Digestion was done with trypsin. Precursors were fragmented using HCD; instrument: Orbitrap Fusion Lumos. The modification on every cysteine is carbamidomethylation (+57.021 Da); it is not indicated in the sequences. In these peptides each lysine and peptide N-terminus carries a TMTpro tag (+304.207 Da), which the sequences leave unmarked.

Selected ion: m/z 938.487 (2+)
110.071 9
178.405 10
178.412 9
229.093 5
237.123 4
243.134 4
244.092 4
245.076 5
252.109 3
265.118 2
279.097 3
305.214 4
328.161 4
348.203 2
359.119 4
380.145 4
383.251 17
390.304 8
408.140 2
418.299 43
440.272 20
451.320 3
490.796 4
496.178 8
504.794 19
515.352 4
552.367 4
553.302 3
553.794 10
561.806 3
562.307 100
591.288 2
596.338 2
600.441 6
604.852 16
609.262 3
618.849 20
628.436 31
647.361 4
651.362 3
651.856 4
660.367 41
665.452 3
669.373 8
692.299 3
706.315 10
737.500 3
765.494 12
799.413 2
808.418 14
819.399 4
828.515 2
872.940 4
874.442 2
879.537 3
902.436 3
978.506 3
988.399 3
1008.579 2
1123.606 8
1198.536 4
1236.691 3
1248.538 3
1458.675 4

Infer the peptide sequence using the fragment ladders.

In neutral form, the 2+ precursor at m/z 938.487 has a mass of 1874.959 Da.

Start at 1.007 (a proton) and follow the b series from the N-terminus:
b1 418.299: +417.292 = L/I with the terminal +304.21
b2 515.352: +97.053 = P
b3 628.436: +113.084 = L/I
b4 765.494: +137.058 = H
b5 879.537: +114.043 = N
b6 1008.579: +129.042 = E
b7 1123.606: +115.027 = D
b8 1236.691: +113.085 = L/I
Last b -> MH+ - H2O (whole peptide): 621.27 = an unassigned stretch

Partial sequence: LPLHNEDL(621.27 Da). L stands for leucine or isoleucine, which have the same mass.

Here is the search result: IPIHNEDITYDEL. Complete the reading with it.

TYDEL accounts for the 621.27 gap (calc. 621.265).
Whole peptide: calculated 1874.959 Da, measured 1874.959.

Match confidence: near certain
Fragment assignments: 110.07 -> imm(H), 237.12 -> internal TY-CO, 243.13 -> y2-H2O, 244.09 -> internal NE, 245.08 -> internal ED, 252.11 -> internal HN, 265.12 -> internal TY, 279.10 -> internal YD, 305.21 -> intact tag, 348.20 -> internal PIH, 359.12 -> internal NED, 380.15 -> internal TYD, 390.30 -> a1, 408.14 -> internal YDE, 418.30 -> b1, 496.18 -> internal HNED, 504.79 -> b6^2, 515.35 -> b2, 553.30 -> b7-H2O^2, 553.79 -> b7-NH3^2, 562.31 -> b7^2, 591.29 -> internal PIHNE, 600.44 -> a3, 618.85 -> b8^2, 628.44 -> b3, 660.37 -> b9-H2O^2, 669.37 -> b9^2, 706.32 -> internal PIHNED, 737.50 -> a4, 765.49 -> b4, 799.41 -> b11-H2O^2, 808.42 -> b11^2, 872.94 -> b12^2, 879.54 -> b5, 1008.58 -> b6, 1123.61 -> b7, 1236.69 -> b8, 1248.54 -> y10, 1458.68 -> y12